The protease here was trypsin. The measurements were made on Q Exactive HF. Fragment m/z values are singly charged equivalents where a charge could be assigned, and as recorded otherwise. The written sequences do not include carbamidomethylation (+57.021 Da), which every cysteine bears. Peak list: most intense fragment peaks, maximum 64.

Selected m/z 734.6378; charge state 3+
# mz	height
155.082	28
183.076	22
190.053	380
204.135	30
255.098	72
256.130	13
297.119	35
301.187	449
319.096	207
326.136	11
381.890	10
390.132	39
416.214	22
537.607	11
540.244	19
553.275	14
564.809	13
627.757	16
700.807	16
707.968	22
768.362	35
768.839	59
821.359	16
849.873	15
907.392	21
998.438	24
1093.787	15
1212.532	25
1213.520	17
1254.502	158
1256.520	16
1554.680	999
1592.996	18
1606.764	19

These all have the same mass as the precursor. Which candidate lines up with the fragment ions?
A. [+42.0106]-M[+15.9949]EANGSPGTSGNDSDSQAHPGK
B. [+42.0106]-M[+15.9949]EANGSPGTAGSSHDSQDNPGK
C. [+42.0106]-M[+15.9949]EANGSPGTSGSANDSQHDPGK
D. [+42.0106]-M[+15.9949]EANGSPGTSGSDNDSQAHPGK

The answer is C.

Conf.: confident, 99%
Identified fragments: y2 = 204.14, y3 = 301.19, y4 = 416.21, y5 = 553.28, y7 = 768.36, y12 = 1212.53, y14++ = 700.81, y16 = 1554.68, y17++ = 821.36, y18++ = 849.87, b1 = 190.05, b2 = 319.10, b3 = 390.13, y16-H2O++ = 768.84, b2-CH4SO = 255.10, b3-CH4SO = 326.14, int(PG) = 155.08, int(PGT) = 256.13